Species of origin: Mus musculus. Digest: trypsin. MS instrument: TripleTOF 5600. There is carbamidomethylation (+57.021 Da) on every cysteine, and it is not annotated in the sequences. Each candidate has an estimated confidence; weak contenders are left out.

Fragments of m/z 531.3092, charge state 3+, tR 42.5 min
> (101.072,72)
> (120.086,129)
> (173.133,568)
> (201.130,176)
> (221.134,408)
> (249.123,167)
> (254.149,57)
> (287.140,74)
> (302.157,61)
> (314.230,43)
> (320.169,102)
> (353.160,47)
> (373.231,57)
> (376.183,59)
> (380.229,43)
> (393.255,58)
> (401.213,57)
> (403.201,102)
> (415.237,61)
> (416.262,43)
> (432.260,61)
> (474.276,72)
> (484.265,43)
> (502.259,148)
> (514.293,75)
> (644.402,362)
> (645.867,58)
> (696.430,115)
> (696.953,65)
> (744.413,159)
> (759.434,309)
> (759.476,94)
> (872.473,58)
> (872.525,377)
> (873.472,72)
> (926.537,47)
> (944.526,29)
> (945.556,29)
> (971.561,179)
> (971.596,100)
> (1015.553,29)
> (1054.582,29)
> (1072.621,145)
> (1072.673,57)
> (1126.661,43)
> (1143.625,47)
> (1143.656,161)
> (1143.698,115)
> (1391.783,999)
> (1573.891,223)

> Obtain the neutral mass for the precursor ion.
The value is 1590.906 Da, the product of (m/z − 1.00728) and 3.

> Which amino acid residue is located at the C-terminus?
The residue is lysine (K).

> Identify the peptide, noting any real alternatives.
  TVTFATVIDIVREK	0.99

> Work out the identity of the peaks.
mz,ion
432.260,y3+ +REK
644.402,y5+ +IV
759.434,y6+ +D
380.229,y6++
872.525,y7+ +I
971.596,y8+ +V
1072.621,y9+ +T
1143.656,y10+ +A
645.867,y11++ +F
1391.783,y12+ +T
415.237,y3-NH3+
514.293,y4-NH3+
1126.661,y10-NH3+
502.259,b5-H2O+
249.123,int(TF)

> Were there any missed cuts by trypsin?
1, on the C-terminal side of R12.

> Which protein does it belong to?
Prolactin-inducible protein homolog (Pip, P02816), residues 107 to 120.

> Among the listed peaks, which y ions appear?
y3, y5, y6, y7, y8, y9, y10, y11 and y12.